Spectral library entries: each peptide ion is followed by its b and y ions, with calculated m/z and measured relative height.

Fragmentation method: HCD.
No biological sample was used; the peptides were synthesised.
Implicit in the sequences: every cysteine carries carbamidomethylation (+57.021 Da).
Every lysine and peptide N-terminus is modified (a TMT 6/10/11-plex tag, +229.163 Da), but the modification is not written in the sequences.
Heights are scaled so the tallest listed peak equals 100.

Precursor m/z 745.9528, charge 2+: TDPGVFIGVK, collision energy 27
331.2179 7 b1
376.2757 15 y1
446.2448 100 b2
475.3441 3 y2
523.3340 1 y8²⁺
532.3656 17 y3
600.3190 2 b4
645.4497 7 y4
699.3875 9 b5
792.5181 12 y5
846.4559 6 b6
891.5865 2 y6
948.6080 1 y7
959.5400 6 b7
1016.5614 3 b8
1045.6608 69 y8
1115.6299 6 b9
1160.6876 5 y9

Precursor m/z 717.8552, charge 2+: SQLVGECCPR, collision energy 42
175.1190 30 y1
272.1717 65 y2
317.2022 64 b1
432.2024 17 y3
445.2608 100 b2
558.3448 87 b3
592.2330 39 y4
657.4133 47 b4
714.4348 25 b5
721.2756 5 y5
778.2971 27 y6
843.4774 31 b6
877.3655 20 y7
990.4495 12 y8
1003.5080 7 b7
1118.5082 7 y9
1163.5387 2 b8

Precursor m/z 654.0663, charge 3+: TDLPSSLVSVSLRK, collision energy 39
266.6920 1 y2²⁺
323.2341 4 y3²⁺
331.2179 12 b1
366.7501 4 y4²⁺
376.2757 33 y1
416.2843 4 y5²⁺
446.2448 100 b2
459.8003 5 y6²⁺
509.3345 5 y7²⁺
532.3768 2 y2
559.3289 44 b3
609.3926 4 y9²⁺
645.4609 1 y3
652.9086 5 y10²⁺
656.3817 2 b4
701.4350 70 y11²⁺
732.4929 8 y4
743.4137 7 b5
757.9770 39 y12²⁺
792.9615 6 b13²⁺
815.4905 10 y13²⁺
830.4457 20 b6
918.5934 13 y6
943.5298 13 b7
1017.6618 6 y7
1042.5981 3 b8
1129.6302 2 b9
1130.7458 2 y8
1217.7778 2 y9
1304.8099 3 y10
1401.8627 7 y11

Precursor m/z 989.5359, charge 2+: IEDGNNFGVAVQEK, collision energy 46
343.2543 82 b1
376.2757 60 y1
472.2969 57 b2
505.3183 26 y2
587.3238 100 b3
633.3769 18 y3
644.3453 20 b4
732.4453 8 y4
758.3882 34 b5
803.4824 6 y5
872.4312 37 b6
902.5508 1 y6
959.5723 2 y7
1019.4995 10 b7
1076.5210 21 b8
1175.5895 5 b9
1246.6266 1 b10

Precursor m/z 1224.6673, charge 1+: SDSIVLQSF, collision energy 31
317.2022 4 b1
432.2292 25 b2
519.2612 34 b3
632.3453 74 b4
731.4137 100 b5
844.4977 58 b6
972.5563 40 b7
1059.5884 14 b8

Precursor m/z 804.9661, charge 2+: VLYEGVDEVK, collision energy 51
329.2386 100 b1
376.2757 21 y1
442.3227 49 b2
475.3441 9 y2
604.3867 9 y3
605.3860 17 b3
719.4137 3 y4
734.4286 10 b4
791.4501 6 b5
875.5035 1 y6
1005.5454 4 b7